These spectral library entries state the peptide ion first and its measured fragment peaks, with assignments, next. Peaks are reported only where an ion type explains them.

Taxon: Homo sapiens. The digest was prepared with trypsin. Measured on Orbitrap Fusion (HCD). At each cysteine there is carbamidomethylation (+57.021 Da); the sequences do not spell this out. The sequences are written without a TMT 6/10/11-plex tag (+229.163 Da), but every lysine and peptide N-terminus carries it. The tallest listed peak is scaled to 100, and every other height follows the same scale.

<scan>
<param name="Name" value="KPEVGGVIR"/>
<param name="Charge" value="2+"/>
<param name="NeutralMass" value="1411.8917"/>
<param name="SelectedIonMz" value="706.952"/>
<peak_mz>1125.7087 1097.7052 1026.6434 826.4769 813.5267 809.4463 698.4362 619.8907 600.3842 587.4274 563.3500 559.4323 513.8214 501.3117 485.3128 271.1751 230.1693 175.1185</peak_mz>
<i>20 14 15 81 15 11 30 18 28 62 40 25 32 15 11 16 100 84</i>
<label>"b(7)" "a(7)" "b(6)" "y(8)" "b(3)" "y(8)-NH3" "parent-NH3^2+" "b(8)^2+" "y(6)" "b(1)" "b(7)^2+" "a(1)" "b(6)^2+" "y(5)" "b(5)^2+" "y(2)-NH3" "intact tag" "y(1)"</label>
</scan>
Certainty: very high